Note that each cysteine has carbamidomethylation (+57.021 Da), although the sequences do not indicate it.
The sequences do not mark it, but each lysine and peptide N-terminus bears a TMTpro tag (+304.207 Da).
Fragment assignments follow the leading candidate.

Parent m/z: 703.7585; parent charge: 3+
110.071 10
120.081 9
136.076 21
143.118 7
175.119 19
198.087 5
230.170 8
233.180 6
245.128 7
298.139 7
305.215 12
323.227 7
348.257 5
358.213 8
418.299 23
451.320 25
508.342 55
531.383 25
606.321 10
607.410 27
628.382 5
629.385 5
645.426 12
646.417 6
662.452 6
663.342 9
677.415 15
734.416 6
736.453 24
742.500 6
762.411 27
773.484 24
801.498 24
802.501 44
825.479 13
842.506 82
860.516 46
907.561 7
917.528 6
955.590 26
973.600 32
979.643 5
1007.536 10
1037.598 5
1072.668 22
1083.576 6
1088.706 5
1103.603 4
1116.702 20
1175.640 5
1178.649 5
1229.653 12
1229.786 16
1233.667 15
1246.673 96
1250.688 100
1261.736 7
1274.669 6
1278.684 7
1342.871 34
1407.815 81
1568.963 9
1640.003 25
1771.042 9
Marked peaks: 305.215 tag ion, 418.299 b1, 451.320 y1, 508.342 y2, 531.383 b2, 607.410 y3, 645.426 b3, 736.453 y4, 773.484 b4, 842.506 b5-H2O, 860.516 b5, 955.590 b6-H2O, 973.600 b6, 1037.598 y7, 1072.668 b7
Top candidate: LINQSLVMGIEVGK, near certain
Chemical formula: C82[13C]14H167N19[15N]4O26S
Intensity explained: 36%
Bond coverage: 11 of 13
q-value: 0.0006
Protein match: Rho GTPase-activating protein 20 (Arhgap20, Q6REY9)
Protein positions: 896-909
Neutral mass: 2108.254 Da

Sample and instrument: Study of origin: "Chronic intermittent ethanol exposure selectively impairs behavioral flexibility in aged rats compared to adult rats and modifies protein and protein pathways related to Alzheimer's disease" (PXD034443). Sample organism: Rattus norvegicus. Sample conditions: material: hippocampus; time: aged (70 weeks old at start); tmt mix: ethanol gavage and water gavage rats; fraction: 5. Protease: trypsin. The spectra were recorded on Q Exactive HF.